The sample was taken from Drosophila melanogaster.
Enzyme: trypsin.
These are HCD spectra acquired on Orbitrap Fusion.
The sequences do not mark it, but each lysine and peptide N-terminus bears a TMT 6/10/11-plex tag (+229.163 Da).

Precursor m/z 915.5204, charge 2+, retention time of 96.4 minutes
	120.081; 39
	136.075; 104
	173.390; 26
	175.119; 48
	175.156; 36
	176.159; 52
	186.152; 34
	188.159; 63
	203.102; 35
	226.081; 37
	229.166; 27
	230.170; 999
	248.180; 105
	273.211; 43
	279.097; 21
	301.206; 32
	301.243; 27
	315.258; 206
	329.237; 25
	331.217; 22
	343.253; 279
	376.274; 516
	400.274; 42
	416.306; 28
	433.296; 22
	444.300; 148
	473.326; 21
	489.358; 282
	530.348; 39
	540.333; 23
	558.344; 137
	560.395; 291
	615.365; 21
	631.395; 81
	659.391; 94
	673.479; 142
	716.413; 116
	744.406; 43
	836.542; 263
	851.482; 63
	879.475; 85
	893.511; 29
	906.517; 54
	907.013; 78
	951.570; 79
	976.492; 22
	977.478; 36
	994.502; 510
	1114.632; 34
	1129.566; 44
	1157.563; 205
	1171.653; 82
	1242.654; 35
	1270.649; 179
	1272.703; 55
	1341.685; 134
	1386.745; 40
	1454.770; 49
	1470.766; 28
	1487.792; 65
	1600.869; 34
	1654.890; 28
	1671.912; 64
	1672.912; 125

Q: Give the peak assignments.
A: y1 +K = 376.274; y2 +L = 489.358; y3 +A = 560.395; y4 +L = 673.479; y5 +Y = 836.542; y6 +D = 951.570; y7 +Y = 1114.632; y8 +G = 1171.653; y9 +T = 1272.703; y10 +N = 1386.745; y11 +T = 1487.792; b1 +L = 343.253; b2 +T = 444.300; b3 +N = 558.344; b4 +T = 659.391; b5 +G = 716.413; b6 +Y = 879.475; b7 +D = 994.502; b8 +Y = 1157.563; b9 +L = 1270.649; b10 +A = 1341.685; b11 +L = 1454.770; y11-NH3 = 1470.766; b3-H2O = 540.333; b7-H2O = 976.492; b7-NH3 = 977.478; a1 = 315.258; a2 = 416.306; a3 = 530.348; a4 = 631.395; a6 = 851.482; a8 = 1129.566; a9 = 1242.654; parent-H2O++ = 906.517; parent-NH3++ = 907.013; int. YD = 279.097; Imm-Y = 136.075; tag ion = 230.170

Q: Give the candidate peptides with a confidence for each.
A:
1) LTNTGYDYLALK - 0.99

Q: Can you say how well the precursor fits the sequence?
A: The calculated value is m/z 915.5243, and the resulting error is -4.3 ppm.

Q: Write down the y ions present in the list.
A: y1, y2, y3, y4, y5, y6, y7, y8, y9, y10 and y11.